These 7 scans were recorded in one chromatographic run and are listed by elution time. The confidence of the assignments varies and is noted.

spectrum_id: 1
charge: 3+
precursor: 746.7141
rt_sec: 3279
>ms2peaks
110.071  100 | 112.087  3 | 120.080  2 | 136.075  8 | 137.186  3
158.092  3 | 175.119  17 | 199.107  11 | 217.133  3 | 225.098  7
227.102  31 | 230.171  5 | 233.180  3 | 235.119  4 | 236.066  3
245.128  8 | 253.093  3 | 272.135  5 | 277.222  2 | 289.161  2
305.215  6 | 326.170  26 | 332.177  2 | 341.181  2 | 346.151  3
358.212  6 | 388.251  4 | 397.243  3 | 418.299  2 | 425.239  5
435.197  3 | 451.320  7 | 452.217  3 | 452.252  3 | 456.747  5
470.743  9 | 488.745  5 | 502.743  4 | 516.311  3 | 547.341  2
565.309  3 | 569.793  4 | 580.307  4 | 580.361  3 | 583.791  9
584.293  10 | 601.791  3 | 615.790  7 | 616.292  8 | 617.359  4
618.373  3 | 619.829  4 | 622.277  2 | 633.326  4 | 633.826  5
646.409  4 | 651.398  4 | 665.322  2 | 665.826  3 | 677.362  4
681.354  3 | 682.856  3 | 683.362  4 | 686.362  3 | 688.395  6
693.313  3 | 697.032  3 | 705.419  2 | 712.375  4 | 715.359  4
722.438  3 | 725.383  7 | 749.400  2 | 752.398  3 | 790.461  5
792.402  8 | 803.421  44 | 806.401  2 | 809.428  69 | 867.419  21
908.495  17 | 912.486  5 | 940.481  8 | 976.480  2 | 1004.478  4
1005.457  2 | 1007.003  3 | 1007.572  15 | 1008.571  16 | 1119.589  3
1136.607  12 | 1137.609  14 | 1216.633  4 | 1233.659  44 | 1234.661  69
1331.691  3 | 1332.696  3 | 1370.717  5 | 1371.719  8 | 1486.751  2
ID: [TMTpro]-M[Oxidation]QTADHPEVVPFLYNR at M+1 (99%)
PTMs: a TMTpro tag on the N-terminus and oxidation on M1 | Chemical formula: C94[13C]7H154N24[15N]2O29S | Matched intensity: 78% | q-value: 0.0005
Assigned peaks:
110.071  H immonium
112.087  R-17 immonium
120.080  F immonium
136.075  Y immonium
158.092  y1-17
175.119  y1
199.107  int. PE-28
217.133  int. PF-28
225.098  int. DH-28
227.102  int. PE
235.119  int. HP
245.128  int. PF
253.093  int. DH
272.135  y2-17
289.161  y2
305.215  whole tag
326.170  int. PEV
358.212  int. PFL
425.239  int. PEVV
435.197  y3-17
452.252  b1
502.743  b6^2
516.311  b2-64
565.309  y4
580.307  b2
615.790  b8^2
616.292  b8^2+i
617.359  b3-64
665.322  b9^2
665.826  b9^2+i
681.354  b3
688.395  b4-64
712.375  y5
752.398  b4
792.402  y6-17
803.421  b5-64
809.428  y6
867.419  b5
908.495  y7
940.481  b6-64
976.480  a6
1004.478  b6
1007.572  y8
1008.571  y8+i
1119.589  y9-17
1136.607  y9
1137.609  y9+i
1216.633  y10-17
1233.659  y10
1234.661  y10+i
1370.717  y11
1371.719  y11+i

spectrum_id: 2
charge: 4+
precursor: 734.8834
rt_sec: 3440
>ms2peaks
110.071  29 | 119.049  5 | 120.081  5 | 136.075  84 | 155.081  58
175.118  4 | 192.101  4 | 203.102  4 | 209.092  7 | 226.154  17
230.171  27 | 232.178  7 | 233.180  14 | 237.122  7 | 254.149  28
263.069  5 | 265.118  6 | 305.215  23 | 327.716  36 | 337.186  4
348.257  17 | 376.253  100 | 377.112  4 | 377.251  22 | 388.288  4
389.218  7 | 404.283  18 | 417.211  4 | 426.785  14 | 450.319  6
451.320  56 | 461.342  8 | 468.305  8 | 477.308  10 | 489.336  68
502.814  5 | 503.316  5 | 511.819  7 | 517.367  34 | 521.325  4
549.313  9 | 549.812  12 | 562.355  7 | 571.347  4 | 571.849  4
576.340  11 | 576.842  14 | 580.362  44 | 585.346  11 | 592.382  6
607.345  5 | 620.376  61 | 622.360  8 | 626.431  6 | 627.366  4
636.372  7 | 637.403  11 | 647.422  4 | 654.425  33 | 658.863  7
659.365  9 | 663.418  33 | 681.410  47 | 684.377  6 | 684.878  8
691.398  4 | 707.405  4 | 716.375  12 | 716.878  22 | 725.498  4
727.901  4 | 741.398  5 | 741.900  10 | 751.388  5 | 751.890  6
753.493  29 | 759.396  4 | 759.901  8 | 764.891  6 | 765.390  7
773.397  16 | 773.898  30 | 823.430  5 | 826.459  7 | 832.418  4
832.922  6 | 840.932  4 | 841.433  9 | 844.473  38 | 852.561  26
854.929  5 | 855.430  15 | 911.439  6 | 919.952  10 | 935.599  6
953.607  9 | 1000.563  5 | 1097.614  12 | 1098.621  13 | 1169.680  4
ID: [TMTpro]-VIHVVTSEM[Oxidation]DNYEPGVYTEK[TMTpro] at M+2 (99%)
PTMs: a TMTpro tag on the N-terminus, oxidation on M9 and a TMTpro tag on K20 | Chemical formula: C118[13C]14H206N26[15N]4O42S | Matched intensity: 62% | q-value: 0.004
Assigned peaks:
110.071  H immonium
136.075  Y immonium
155.081  int. PG
237.122  int. YT-28
254.149  int. PGV
263.069  int. M[Oxidation]D
265.118  int. YT
305.215  whole tag
327.716  b3^2
377.112  int. M[Oxidation]DN
377.251  b4^2
404.283  b1
417.211  int. PGVY
426.785  b5^2
451.320  y1
468.305  b6-18^2
477.308  b6^2
511.819  b7-18^2
517.367  b2
549.313  y7^2
549.812  y7^2+i
562.355  y2-18
576.340  b8-18^2
576.842  b8-18^2+i
580.362  y2
585.346  b8^2
626.431  a3
654.425  b3
658.863  b9^2
659.365  b9^2+i
681.410  y3
716.375  b10^2
716.878  b10^2+i
725.498  a4
753.493  b4
764.891  b11-17^2
765.390  b11-17^2+i
773.397  b11^2
773.898  b11^2+i
826.459  y4-18
844.473  y4
852.561  b5
854.929  b12^2
855.430  b12^2+i
935.599  b6-18
953.607  b6
1000.563  y6
1097.614  y7
1098.621  y7+i
1169.680  b8

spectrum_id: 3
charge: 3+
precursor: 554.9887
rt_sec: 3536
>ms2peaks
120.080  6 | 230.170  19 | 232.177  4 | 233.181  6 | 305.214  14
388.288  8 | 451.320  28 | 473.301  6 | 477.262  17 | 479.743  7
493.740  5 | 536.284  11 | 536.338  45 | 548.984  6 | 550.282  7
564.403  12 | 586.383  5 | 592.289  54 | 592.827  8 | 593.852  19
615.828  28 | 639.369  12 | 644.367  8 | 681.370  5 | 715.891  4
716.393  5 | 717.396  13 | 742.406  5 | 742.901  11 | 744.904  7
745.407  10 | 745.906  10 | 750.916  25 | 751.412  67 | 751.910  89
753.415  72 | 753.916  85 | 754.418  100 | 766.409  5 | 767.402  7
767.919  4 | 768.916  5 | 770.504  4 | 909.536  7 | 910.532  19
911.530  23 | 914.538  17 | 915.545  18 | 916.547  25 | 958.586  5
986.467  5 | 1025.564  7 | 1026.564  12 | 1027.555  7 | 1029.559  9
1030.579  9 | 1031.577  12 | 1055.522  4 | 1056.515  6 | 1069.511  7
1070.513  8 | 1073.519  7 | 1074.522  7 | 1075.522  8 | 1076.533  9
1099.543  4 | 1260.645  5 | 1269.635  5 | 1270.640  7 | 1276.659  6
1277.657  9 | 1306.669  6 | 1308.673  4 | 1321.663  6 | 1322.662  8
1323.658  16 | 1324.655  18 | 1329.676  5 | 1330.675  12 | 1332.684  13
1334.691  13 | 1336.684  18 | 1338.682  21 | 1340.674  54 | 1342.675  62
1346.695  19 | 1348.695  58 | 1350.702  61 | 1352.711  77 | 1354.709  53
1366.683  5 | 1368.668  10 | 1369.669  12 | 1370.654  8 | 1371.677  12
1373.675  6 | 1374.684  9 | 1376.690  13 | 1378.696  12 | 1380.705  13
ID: none found

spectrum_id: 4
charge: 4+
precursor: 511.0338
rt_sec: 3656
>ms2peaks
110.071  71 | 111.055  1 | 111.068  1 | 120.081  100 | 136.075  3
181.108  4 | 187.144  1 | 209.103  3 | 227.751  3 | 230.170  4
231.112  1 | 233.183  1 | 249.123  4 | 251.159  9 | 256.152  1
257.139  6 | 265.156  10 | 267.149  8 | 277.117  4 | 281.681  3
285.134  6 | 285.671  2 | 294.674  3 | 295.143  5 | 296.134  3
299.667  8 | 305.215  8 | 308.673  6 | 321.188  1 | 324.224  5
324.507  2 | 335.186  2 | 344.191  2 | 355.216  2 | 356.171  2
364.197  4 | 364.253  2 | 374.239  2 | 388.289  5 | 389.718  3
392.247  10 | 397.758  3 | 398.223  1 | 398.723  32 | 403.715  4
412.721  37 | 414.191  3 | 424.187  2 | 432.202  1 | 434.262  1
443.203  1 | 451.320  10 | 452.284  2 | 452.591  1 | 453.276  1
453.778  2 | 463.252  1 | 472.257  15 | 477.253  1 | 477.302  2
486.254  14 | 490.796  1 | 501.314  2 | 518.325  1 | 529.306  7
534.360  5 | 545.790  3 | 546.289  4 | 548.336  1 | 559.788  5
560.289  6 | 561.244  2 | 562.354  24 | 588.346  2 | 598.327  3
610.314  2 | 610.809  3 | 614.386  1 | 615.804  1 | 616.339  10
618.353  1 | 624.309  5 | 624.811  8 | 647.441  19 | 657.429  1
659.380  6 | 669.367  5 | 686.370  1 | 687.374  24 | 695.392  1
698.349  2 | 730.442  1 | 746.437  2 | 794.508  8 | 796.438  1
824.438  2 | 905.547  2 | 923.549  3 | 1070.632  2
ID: [TMTpro]-SHSAHFFEFLT[Dehydrated]K[TMTpro] (90%)
PTMs: a TMTpro tag on the N-terminus, dehydration on T11 and a TMTpro tag on K12 | Chemical formula: C85[13C]14H143N19[15N]4O23 | Mass error: -0.8 ppm | Matched intensity: 73% | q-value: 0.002
Assigned peaks:
110.071  H immonium
120.081  F immonium
181.108  int. AH-28
209.103  int. AH
249.123  int. FE-28
256.152  b2-18^2
257.139  int. HF-28
265.156  b2^2
267.149  int. FF-28
277.117  int. FE
285.134  int. HF
295.143  int. FF
296.134  int. HSA
299.667  b3-18^2
305.215  whole tag
308.673  b3^2
324.224  y3^2
324.507  b6^3
335.186  b4-18^2
344.191  b4^2
356.171  int. AHF
364.253  a1
392.247  b1
397.758  y4^2
403.715  b5-18^2
412.721  b5^2
424.187  int. FFE
432.202  int. HFF
443.203  int. SAHF
451.320  y1
453.276  y5-18^2
477.253  b6-18^2
486.254  b6^2
501.314  a2
529.306  b2
534.360  y2
559.788  b7^2
560.289  b7^2+i
561.244  int. HFFE
588.346  a3
598.327  b3-18
616.339  b3
624.309  b8^2
647.441  y3
659.380  a4
669.367  b4-18
687.374  b4
794.508  y4
796.438  a5
824.438  b5
905.547  y5-18
923.549  y5
1070.632  y6

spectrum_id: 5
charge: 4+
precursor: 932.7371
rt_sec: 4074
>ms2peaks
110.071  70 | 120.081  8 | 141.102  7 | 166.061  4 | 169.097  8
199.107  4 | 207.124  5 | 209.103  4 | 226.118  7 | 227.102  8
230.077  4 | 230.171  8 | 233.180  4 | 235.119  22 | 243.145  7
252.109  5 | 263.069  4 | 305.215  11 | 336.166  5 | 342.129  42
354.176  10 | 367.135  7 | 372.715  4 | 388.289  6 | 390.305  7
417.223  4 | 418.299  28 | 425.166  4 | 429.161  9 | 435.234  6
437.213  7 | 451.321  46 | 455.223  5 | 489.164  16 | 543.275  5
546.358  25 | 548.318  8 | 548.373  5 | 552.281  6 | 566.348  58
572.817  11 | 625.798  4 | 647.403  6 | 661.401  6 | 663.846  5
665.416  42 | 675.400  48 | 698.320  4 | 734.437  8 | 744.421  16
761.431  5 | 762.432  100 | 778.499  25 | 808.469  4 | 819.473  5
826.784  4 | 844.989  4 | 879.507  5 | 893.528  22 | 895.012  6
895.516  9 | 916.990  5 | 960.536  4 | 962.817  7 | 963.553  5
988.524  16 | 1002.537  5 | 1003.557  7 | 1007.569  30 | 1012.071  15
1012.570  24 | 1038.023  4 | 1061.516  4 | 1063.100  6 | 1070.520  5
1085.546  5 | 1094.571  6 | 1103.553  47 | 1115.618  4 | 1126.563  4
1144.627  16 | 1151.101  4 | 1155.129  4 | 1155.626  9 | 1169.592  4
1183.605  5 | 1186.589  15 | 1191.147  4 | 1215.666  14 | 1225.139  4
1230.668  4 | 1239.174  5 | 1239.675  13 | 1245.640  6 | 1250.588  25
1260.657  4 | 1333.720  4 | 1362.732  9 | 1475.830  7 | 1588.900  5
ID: [TMTpro]-LQESPEDM[Oxidation]PAGQTPHTVILFAHNDLVDK[TMTpro] at M+1 (80%); else [TMTpro]-LQESPEDM[Oxidation]PAGQ[Deamidated]TPHTVILFAHNDLVDK[TMTpro] (15%)
Assigned peaks for the leading candidate:
110.071  H immonium
120.081  F immonium
141.102  int. PA-28
169.097  int. PA
199.107  int. TP
207.124  int. PH-28
209.103  int. AH
226.118  int. PAG
227.102  int. PE
230.077  int. ND
235.119  int. PH
252.109  int. HN
263.069  int. DM[Oxidation]
305.215  whole tag
336.166  int. TPH
342.129  int. PED
354.176  int. PAGQ
367.135  int. HND
390.305  a1
418.299  b1
429.161  int. SPED
435.234  int. PHTV
437.213  int. TPHT
451.321  y1
455.223  int. PAGQT
489.164  int. PEDM[Oxidation]
546.358  b2
548.318  int. PHTVI
552.281  int. PAGQTP
566.348  y2
572.817  y7^2
647.403  a3
661.401  int. PHTVIL
665.416  y3
675.400  b3
734.437  a4
744.421  b4-18
762.432  b4
778.499  y4
893.528  y5
895.012  y13^2
895.516  y13^2+i
960.536  a6
988.524  b6
1003.557  y15-17^2
1007.569  y6
1012.071  y15^2
1012.570  y15^2+i
1061.516  b17-17^2
1085.546  b7-18
1103.553  b7
1126.563  b18^2
1144.627  y7
1155.129  y18^2
1155.626  y18^2+i
1186.589  b8-64
1215.666  y8
1230.668  y20-17^2
1239.174  y20^2
1239.675  y20^2+i
1250.588  b8
1362.732  y9
1475.830  y10
1588.900  y11

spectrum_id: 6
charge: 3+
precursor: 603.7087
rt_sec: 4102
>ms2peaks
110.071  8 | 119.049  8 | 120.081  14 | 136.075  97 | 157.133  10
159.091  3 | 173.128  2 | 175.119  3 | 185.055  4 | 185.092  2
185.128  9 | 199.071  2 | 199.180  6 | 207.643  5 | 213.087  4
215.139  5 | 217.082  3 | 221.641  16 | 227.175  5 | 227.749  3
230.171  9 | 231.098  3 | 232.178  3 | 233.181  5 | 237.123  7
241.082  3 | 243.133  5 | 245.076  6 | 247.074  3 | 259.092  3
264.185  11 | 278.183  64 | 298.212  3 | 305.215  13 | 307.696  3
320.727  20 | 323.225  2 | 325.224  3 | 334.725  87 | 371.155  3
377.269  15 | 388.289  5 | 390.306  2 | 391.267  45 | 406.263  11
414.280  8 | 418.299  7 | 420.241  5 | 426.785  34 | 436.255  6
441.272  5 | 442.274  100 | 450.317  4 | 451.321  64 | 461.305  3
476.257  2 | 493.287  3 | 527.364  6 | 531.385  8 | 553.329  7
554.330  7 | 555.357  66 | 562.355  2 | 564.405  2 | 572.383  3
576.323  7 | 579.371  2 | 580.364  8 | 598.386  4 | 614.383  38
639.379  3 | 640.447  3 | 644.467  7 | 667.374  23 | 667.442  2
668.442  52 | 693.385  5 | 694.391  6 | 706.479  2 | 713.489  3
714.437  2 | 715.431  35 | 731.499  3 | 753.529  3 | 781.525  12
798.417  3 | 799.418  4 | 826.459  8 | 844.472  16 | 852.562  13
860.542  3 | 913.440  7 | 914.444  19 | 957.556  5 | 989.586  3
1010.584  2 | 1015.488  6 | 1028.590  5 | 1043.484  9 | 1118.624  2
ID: [TMTpro]-HILIALETYK[TMTpro] (99%)
PTMs: a TMTpro tag on the N-terminus and a TMTpro tag on K10 | Chemical formula: C73[13C]14H143N15[15N]4O21 | Mass error: -0.8 ppm | Matched intensity: 71% | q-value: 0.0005
Assigned peaks:
110.071  H immonium
136.075  Y immonium
157.133  int. IA-28
185.128  int. IA
199.180  int. IL-28
213.087  int. ET-18
215.139  int. LE-28
221.641  b1^2
227.175  int. IL
231.098  int. ET
243.133  int. LE
278.183  b2^2
298.212  int. LIA
305.215  whole tag
307.696  y2^2
334.725  b3^2
391.267  b4^2
414.280  a1
426.785  b5^2
442.274  b1
451.321  y1
527.364  a2
555.357  b2
614.383  y2
640.447  a3
668.442  b3
715.431  y3
753.529  a4
781.525  b4
826.459  y4-18
844.472  y4
852.562  b5
957.556  y5
1010.584  y6-18
1028.590  y6

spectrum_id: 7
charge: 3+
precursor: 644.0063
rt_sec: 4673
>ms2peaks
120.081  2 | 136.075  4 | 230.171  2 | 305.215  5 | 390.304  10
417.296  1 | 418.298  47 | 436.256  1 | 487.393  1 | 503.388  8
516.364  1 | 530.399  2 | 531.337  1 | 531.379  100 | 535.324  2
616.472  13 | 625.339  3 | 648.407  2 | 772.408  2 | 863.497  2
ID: [TMTpro]-MVLTNYMFPQQPR at M+1 (90%)
PTMs: a TMTpro tag on the N-terminus | Chemical formula: C81[13C]7H138N20[15N]2O22S2 | Matched intensity: 10% | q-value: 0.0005
Assigned peaks:
120.081  F immonium
136.075  Y immonium
305.215  whole tag
436.256  b1
535.324  b2
625.339  y5
648.407  b3
772.408  y6
863.497  b5

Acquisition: Species of origin: Homo sapiens. Experimental condition: material: cells. The proteins had been digested by trypsin. The experiment used HCD for fragmentation.